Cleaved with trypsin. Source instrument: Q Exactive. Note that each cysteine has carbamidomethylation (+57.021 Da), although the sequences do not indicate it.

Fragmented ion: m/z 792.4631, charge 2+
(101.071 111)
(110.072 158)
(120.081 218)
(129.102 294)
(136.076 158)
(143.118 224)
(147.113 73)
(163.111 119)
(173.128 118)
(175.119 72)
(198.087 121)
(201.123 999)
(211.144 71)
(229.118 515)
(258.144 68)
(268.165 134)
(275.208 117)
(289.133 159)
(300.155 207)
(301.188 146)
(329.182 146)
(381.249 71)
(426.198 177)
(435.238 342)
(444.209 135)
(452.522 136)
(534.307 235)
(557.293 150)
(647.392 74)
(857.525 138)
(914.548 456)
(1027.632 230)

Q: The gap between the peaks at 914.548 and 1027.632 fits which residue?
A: The separation is 113.084, consistent with leucine or isoleucine (L/I) at residue mass 113.084.

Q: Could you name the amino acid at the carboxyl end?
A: That is lysine (K).

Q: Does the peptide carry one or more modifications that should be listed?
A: The answer is no.

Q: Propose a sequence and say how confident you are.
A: DIASGLIGPLIVCKK, 99%

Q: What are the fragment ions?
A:
* 129.102 = y1-H2O
* 147.113 = y1
* 201.123 = a2
* 211.144 = internal PL
* 229.118 = b2
* 258.144 = internal SGL
* 268.165 = internal IGP
* 275.208 = y2
* 289.133 = internal CK
* 300.155 = b3
* 329.182 = internal IASG
* 381.249 = internal LIGP
* 426.198 = b5-H2O
* 435.238 = y3
* 444.209 = b5
* 534.307 = y4
* 557.293 = b6
* 647.392 = y5
* 857.525 = y7
* 914.548 = y8
* 1027.632 = y9

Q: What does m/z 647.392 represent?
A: m/z 647.392 is assigned as y5, that is, the last 5 residues (IVCKK), charge 1+.